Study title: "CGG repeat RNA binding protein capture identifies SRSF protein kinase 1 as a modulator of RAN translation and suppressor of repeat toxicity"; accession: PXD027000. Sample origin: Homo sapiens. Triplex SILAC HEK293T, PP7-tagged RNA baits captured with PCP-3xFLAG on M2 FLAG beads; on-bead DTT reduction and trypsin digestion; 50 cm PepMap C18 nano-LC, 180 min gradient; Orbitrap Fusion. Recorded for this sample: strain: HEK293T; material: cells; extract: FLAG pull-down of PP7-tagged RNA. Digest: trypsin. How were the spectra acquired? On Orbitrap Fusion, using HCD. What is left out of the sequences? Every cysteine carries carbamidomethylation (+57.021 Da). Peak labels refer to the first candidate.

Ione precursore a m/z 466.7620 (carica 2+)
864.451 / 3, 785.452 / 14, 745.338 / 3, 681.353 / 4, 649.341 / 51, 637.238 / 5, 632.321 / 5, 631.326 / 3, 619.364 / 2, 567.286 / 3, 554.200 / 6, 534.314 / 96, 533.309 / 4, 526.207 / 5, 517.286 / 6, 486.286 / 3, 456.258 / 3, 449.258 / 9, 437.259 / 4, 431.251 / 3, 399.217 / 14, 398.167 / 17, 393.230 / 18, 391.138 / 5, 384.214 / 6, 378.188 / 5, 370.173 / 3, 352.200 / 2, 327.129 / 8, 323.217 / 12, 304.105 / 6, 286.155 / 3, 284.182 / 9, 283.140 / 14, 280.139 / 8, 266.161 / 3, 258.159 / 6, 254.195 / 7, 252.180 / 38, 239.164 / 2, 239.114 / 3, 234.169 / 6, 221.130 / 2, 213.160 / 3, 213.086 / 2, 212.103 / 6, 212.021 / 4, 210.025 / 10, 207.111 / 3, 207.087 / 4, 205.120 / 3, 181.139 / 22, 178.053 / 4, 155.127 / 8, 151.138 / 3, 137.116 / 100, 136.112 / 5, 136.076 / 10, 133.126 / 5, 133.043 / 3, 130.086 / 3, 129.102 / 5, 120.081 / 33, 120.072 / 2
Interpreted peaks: 155.127 = y1 +K(+8) | 252.180 = y2 +P | 323.217 = y3 +A | 437.259 = y4 +N | 534.314 = y5 +P | 649.341 = y6 +D | 785.452 = y7 +K(+8) | 393.230 = y7^2 | 284.182 = b2 +FK(+8) | 399.217 = b3 +D | 681.353 = b6 +PNA | 137.116 = y1-H2O | 234.169 = y2-H2O | 517.286 = y5-NH3 | 631.326 = y6-H2O | 632.321 = y6-NH3 | 212.103 = int. PN | 213.086 = int. DP | 283.140 = int. PNA | 327.129 = int. DPN | 398.167 = int. DPNA | 120.081 = F immonium
Shortlist: {"FK(+8)DPNAPK(+8)": "99%"}
Elemental formula: C30[13C]12H65N7[15N]4O12 | Precursor mass error: -0.4 ppm | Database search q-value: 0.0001 | Neutral mass: 931.509 Da